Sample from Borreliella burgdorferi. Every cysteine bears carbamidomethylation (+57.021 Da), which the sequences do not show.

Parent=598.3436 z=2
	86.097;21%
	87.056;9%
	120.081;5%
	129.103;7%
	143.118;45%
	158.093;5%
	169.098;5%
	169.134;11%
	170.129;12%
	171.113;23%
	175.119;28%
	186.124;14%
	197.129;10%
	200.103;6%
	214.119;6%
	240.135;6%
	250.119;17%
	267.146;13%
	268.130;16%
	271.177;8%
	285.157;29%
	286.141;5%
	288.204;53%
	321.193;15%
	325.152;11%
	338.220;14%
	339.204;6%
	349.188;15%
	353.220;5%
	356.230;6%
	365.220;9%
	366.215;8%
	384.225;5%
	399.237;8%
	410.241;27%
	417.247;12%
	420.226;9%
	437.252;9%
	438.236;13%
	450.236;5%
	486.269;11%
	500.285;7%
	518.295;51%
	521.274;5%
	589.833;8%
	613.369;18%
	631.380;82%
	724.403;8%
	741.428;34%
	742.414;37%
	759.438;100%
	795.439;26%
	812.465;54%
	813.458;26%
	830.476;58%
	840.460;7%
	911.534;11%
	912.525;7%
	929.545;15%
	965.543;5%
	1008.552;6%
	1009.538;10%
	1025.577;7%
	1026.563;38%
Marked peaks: nothing assigned
Suggested sequence: no reliable match
Neutral mass: 1194.673 Da